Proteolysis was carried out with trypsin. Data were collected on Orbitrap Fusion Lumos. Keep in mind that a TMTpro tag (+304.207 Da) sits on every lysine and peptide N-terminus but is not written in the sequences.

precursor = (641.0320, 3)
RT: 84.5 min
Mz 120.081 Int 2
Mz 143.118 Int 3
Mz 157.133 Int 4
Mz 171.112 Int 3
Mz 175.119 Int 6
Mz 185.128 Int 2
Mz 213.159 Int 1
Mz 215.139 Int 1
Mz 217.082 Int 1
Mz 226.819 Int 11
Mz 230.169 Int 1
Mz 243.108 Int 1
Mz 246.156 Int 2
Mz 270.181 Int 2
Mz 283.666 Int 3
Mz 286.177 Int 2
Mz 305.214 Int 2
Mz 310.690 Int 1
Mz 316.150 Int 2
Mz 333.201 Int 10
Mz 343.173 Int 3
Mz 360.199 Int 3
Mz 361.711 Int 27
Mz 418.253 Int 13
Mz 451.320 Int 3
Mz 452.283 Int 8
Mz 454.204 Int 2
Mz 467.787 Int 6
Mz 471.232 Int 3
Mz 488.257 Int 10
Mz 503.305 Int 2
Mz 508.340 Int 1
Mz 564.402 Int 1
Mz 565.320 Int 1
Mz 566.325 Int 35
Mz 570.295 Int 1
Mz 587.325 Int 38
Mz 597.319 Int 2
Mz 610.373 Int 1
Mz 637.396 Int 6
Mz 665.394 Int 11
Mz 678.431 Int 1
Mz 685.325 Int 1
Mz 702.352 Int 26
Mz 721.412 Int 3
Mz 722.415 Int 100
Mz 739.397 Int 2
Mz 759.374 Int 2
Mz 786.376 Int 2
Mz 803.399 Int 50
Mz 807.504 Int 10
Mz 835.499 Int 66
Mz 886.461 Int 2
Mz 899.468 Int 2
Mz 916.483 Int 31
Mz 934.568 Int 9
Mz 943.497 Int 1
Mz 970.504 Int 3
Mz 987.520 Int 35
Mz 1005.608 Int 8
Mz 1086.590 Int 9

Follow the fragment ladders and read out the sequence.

The uncharged mass of the precursor at m/z 641.0320 (3+) is 1920.074 Da.

Start at 19.018 (water plus a proton) and follow the y series from the C-terminus:
y1 175.119: +156.101 = R
y2 246.156: +71.037 = A
y3 360.199: +114.043 = N
y4 488.257: +128.058 = Q
y5 587.325: +99.068 = V
y6 702.352: +115.027 = D
y7 803.399: +101.047 = T
y8 916.483: +113.084 = L/I
y9 987.520: +71.037 = A
y10 1086.590: +99.070 = V
What is left from the last y ion to MH+: 834.49 = a stretch that the mass alone does not identify

b-ion ladder, read starting at the N-terminus, from a single proton (1.007):
b1 452.283: +451.276 = F with the terminal +304.21
b2 566.325: +114.042 = N
b3 665.394: +99.069 = V
b4 722.415: +57.021 = G
b5 835.499: +113.084 = L/I
b6 934.568: +99.069 = V
b7 1005.608: +71.040 = A

The peptide matched here is FNVGLVAITDVQNAR; its mass is calculated as 1920.075 Da. The masses do not tell L from I, so that choice is not read from the ladders.

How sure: 0.99
Fragment annotation:
- imm(F), 120.081
- GL-CO internal, 143.118
- AI-CO internal, 157.133
- GL internal, 171.112
- y1+, 175.119
- AI internal, 185.128
- LV internal, 213.159
- IT internal, 215.139
- TD internal, 217.082
- QN internal, 243.108
- y2+, 246.156
- VGL internal, 270.181
- AIT internal, 286.177
- cleaved tag, 305.214
- TDV internal, 316.150
- y3-NH3+, 343.173
- y3+, 360.199
- b1+, 452.283
- y4-NH3+, 471.232
- y4+, 488.257
- b2+, 566.325
- y5-NH3+, 570.295
- y5+, 587.325
- a3+, 637.396
- b3+, 665.394
- y6-NH3+, 685.325
- y6+, 702.352
- b4+, 722.415
- y7-NH3+, 786.376
- y7+, 803.399
- a5+, 807.504
- b5+, 835.499
- y8+, 916.483
- b6+, 934.568
- y9+, 987.520
- b7+, 1005.608
- y10+, 1086.590